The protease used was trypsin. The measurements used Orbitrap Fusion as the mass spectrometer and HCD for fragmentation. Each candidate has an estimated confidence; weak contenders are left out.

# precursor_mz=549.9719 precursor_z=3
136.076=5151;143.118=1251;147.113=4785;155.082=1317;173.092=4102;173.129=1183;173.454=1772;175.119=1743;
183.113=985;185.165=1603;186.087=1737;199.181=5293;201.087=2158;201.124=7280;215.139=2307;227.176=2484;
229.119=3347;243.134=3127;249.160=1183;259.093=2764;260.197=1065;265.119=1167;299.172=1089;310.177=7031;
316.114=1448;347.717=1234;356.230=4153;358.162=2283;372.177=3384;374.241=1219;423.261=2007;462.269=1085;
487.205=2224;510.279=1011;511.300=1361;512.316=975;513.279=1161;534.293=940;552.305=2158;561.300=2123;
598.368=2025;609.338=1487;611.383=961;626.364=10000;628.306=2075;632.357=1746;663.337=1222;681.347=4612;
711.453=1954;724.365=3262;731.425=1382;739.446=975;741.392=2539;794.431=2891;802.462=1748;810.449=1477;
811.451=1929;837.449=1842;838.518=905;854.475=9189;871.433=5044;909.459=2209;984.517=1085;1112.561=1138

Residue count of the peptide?
13 residues.

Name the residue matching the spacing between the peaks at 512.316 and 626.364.
A difference of 114.048 is observed; it matches asparagine (N), residue mass 114.043.

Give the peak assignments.
y1 (147.113); y2 (310.177); y3 (423.261); y4 (552.305); y5 (681.347); y6 (794.431); y7 (909.459); b2 (227.176); b4 (512.316); b5 (626.364); b6 (739.446); b7 (854.475); y4-H2O (534.293); y5-H2O (663.337); b5-NH3 (609.338); b7-NH3 (837.449); a2 (199.181); a5 (598.368); a6 (711.453); int. LD-CO (201.124); int. IE-CO (215.139); int. LD (229.119); int. IE (243.134); int. EE (259.093); int. DIE (358.162); int. IEE (372.177); int. DIEE (487.205); int. LREN (513.279); imm Y (136.076)

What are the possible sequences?
LLRENLDIEEIYK (confidence 0.99)

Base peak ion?
The signal at m/z 626.364 is annotated b5: the first 5 residues (LLREN), charge 1+.